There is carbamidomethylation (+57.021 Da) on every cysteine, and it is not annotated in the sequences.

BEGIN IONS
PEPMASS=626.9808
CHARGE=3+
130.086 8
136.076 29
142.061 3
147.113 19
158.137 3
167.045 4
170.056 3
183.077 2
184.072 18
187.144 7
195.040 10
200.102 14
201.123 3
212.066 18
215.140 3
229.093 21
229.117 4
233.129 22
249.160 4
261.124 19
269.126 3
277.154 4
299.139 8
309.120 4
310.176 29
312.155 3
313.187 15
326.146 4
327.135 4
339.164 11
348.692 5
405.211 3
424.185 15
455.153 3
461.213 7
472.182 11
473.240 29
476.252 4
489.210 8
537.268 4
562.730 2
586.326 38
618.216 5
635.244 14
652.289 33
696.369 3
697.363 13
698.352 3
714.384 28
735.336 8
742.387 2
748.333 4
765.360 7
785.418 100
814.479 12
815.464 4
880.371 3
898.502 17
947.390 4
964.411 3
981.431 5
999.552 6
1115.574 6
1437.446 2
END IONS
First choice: NNPYYLDTLAQLYYK
Posterior probability: 0.99
Other possibilities: none close
Modifications: none
Monoisotopic mass: 1877.9200 Da
Precursor mass error: +0.3 ppm
Share of listed intensity explained: 76%
Cleavages seen: 12 of 14
Residues whose order the peaks leave open: Y5-L6
Matched peaks: 147.113 y1; 310.176 y2; 473.240 y3; 586.326 y4; 714.384 y5; 785.418 y6; 898.502 y7; 999.552 y8; 229.093 b2; 326.146 b3; 489.210 b4; 765.360 b6; 981.431 b8; 130.086 y1-NH3; 212.066 b2-NH3; 309.120 b3-NH3; 472.182 b4-NH3; 635.244 b5-NH3; 748.333 b6-NH3; 964.411 b8-NH3; 461.213 a4; 187.144 int TL-CO; 200.102 int AQ; 201.123 int LD-CO; 215.140 int TL; 229.117 int LD; 233.129 int PY-CO; 249.160 int YL-CO; 261.124 int PY; 277.154 int YL; 299.139 int YY-CO; 313.187 int LAQ; 327.135 int YY; 405.211 int QLY; 424.185 int PYY; 476.252 int AQLY; 537.268 int PYYL; 136.076 imm. Y

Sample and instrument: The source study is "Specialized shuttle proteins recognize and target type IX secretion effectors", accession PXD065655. This sample is of Flavobacterium johnsoniae origin. Conditions of this sample: strain: CJ1827 (streptomycin-resistant derivative of ATCC 17061); material: cell lysate; medium: Casitone Yeast Extract (CYE); extract: anti-GFP co-immunoprecipitation after DSSO cross-linking. For digestion, trypsin was used. Acquisition was done on Q Exactive Plus. Processing: isotope clusters collapsed and converted to charge 1; other peaks left as measured.